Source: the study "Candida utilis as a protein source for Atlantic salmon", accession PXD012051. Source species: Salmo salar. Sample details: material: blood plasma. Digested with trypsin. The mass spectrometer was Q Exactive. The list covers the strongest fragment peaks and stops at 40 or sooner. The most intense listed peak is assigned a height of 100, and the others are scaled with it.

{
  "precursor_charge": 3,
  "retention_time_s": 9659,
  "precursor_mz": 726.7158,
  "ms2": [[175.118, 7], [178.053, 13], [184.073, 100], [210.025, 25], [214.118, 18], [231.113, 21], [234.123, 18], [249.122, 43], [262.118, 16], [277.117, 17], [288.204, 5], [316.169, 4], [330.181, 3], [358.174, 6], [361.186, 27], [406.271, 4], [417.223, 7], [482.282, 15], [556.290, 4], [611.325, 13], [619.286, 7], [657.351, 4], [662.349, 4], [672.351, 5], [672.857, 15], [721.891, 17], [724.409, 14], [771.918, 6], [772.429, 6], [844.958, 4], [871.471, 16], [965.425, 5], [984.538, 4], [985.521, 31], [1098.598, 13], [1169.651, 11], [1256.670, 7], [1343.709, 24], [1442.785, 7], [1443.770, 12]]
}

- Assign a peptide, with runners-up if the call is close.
  EFVNFVVSSALNFIEH[Carbamidomethyl]LR, 90%

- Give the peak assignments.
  {"y1": 175.118, "y2": 288.204, "y3": 482.282, "y4": 611.325, "y5": 724.409, "y6": 871.471, "y7": 985.521, "y8": 1098.598, "y9": 1169.651, "y10": 1256.670, "y11": 1343.709, "y11++": 672.351, "y12": 1442.785, "y12++": 721.891, "y14++": 844.958, "b2": 277.117, "b3-H2O": 358.174, "b5-H2O": 619.286, "a2": 249.122, "int(VN)": 214.118, "int(NF-CO)": 234.123, "int(NF)": 262.118, "int(FVN)": 361.186}

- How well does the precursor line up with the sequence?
  Error in ppm: -0.6 (calculated m/z 726.7163).

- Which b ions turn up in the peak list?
  b2.

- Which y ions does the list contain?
  y1, y2, y3, y4, y5, y6, y7, y8, y9, y10, y11, y12 and y14.